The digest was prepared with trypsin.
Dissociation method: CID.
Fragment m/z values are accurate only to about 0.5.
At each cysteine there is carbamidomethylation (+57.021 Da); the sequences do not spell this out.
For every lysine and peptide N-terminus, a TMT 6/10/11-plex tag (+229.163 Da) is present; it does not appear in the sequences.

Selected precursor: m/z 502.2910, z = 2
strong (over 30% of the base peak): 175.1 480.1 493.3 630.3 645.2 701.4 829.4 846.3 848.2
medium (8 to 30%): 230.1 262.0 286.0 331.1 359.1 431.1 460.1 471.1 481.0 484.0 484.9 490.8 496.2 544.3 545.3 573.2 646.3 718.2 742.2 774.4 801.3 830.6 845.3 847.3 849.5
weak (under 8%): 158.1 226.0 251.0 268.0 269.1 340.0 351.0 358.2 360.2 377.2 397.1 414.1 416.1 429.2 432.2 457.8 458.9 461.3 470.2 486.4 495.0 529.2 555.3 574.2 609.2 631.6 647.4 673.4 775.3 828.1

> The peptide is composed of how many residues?
Its length is 7 residues.

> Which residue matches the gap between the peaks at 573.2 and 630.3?
They sit 57.1 apart, and that matches glycine (G) (residue mass 57.0).

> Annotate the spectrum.
y1 +R (175.1) | y4 +GAQ (431.1) | y5 +L (544.3) | y6 +T (645.2) | b1 +E (359.1) | b2 +T (460.1) | b3 +L (573.2) | b4 +G (630.3) | b5 +A (701.4) | b6 +Q (829.4) | y1-NH3 (158.1) | y2-NH3 (286.0) | y4-NH3 (414.1) | b3-H2O (555.3) | a1 (331.1) | p-H2O^2 (493.3) | b1 M+1 (360.2) | b3 M+1 (574.2) | y6 M+1 (646.3)

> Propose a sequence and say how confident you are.
ETLGAQR (0.98)